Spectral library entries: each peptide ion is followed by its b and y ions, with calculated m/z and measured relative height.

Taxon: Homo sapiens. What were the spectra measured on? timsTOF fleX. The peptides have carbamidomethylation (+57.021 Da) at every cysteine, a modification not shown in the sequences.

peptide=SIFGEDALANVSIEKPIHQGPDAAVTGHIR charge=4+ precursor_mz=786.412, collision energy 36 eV
```text
1358.692   41% y13
1155.619   78% y22++
1120.101   17% y21++
1117.552   36% b11
1093.575   64% y11
1063.079   91% y20++
1036.553   17% y10
1013.545   100% y19++
970.029   84% y18++
961.505   45% b18++
913.487   83% y17++
904.441   34% b9
```

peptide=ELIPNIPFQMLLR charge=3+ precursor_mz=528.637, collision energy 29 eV
```text
1131.634   100% y9
1017.591   96% y8
904.507   86% y7
807.455   71% y6
777.451   27% b7
```

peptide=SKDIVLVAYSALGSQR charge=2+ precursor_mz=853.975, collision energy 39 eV
```text
1404.773   10% b14
1164.637   21% y11
1147.636   10% b11
1076.599   25% b10
1051.553   62% y10
989.567   100% b9
952.485   45% y9
881.448   11% y8
826.503   21% b8
```

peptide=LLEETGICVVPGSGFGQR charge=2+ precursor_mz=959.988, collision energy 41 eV
```text
1355.688   10% b13
1333.668   31% y13
1163.563   26% y11
1114.581   58% b10
1015.513   100% b9
1003.532   10% y10
916.444   19% b8
904.464   91% y9
805.395   8% y8
756.414   45% b7
```

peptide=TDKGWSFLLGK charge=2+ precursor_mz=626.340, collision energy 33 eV
```text
1105.568   15% b10
1048.546   34% b9
1035.599   32% y9
935.462   37% b8
907.504   100% y8
850.482   15% y7
675.310   40% b6
```

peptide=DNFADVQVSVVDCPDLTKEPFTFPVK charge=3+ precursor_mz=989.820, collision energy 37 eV
```text
1174.574   24% b11
1089.561   48% y19++
1040.027   63% y18++
996.511   65% y17++
976.437   12% b9
946.977   33% y16++
889.405   100% b8
```

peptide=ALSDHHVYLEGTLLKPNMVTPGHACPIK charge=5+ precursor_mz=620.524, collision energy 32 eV
```text
1079.567   83% y10
1032.042   23% y19++
1010.520   100% b18++
980.498   48% y9
944.999   40% b17++
923.437   21% b8
879.451   54% y8
```

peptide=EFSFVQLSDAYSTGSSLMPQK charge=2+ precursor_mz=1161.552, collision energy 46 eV
```text
1198.577   88% y11
1124.526   48% b10
948.482   57% y9
938.462   100% b8
851.430   97% b7
```

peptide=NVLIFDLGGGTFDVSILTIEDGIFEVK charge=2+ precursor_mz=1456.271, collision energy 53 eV
```text
1349.674   44% b13
1150.599   50% y10
1087.578   63% b11
1049.551   61% y9
986.531   87% b10
936.467   100% y8
929.509   54% b9
815.466   19% b7
```

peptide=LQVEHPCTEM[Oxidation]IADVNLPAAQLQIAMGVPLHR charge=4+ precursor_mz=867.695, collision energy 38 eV
```text
1121.625   82% y10
1094.494   94% b9
1057.581   33% y20++
1022.062   74% y19++
982.466   15% b17++
933.940   68% b16++
915.014   42% y17++
880.482   48% y8
857.993   100% y16++
```

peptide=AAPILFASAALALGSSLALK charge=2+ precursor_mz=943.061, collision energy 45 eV
```text
1201.715   100% y13
1097.635   49% b12
1043.646   20% y11
972.609   54% y10
913.514   69% b10
859.525   64% y9
```

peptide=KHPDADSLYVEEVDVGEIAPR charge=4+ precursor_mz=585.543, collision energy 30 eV
```text
1213.606   27% y11
1126.553   28% b10
1084.563   33% y10
1027.484   31% b9
955.521   39% y9
864.421   27% b8
856.452   12% y8
849.404   39% b15++
838.430   48% y15++
742.357   100% b13++
628.301   34% b11++
```

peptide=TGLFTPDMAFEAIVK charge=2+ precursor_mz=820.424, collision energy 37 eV
```text
1221.618   53% y11
1120.571   61% y10
1023.518   19% y9
934.434   100% b9
908.491   85% y8
```

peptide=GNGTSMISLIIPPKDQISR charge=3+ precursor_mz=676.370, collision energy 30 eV
```text
1087.582   32% b11
1053.605   13% y9
974.498   45% b10
940.521   26% y8
928.519   63% y17++
900.008   100% y16++
883.479   27% b17++
849.485   54% y15++
843.468   11% y7
```